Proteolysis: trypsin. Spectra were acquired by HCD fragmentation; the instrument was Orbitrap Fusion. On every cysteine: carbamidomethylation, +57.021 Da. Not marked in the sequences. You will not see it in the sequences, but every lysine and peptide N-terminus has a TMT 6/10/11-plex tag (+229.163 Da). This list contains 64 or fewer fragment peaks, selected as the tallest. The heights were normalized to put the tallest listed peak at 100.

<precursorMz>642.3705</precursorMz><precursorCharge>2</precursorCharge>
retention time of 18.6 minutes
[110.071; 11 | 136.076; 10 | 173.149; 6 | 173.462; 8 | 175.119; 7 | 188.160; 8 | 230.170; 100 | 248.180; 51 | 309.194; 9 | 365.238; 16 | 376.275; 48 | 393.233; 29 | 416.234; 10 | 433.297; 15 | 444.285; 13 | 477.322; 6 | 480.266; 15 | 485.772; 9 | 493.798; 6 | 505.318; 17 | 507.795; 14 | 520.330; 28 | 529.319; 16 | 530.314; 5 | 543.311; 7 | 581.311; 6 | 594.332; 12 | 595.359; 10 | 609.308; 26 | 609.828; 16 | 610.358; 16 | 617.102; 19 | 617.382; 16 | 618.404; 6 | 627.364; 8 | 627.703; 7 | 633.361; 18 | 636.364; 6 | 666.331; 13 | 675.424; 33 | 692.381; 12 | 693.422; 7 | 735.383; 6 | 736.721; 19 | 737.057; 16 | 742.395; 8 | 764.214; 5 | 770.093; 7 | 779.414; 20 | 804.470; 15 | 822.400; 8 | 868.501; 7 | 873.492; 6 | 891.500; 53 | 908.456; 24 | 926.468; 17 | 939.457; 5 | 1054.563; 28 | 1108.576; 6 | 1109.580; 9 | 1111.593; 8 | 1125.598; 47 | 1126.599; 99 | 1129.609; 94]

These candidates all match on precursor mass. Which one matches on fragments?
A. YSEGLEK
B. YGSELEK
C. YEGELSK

It's A: YSEGLEK. Matched b and y fragment ions: 12 for A, 8 for B and 4 for C.

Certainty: probable, 90%
Annotation:
y1	376.275
y2	505.318
y3	618.404
y4	675.424
y5	804.470
y6	891.500
b1	393.233
b2	480.266
b3	609.308
b4	666.331
b5	779.414
b6	908.456
y6-H2O	873.492
a1	365.238
a3	581.311
precursor-H2O^2	633.361
Y immonium	136.076
intact tag	230.170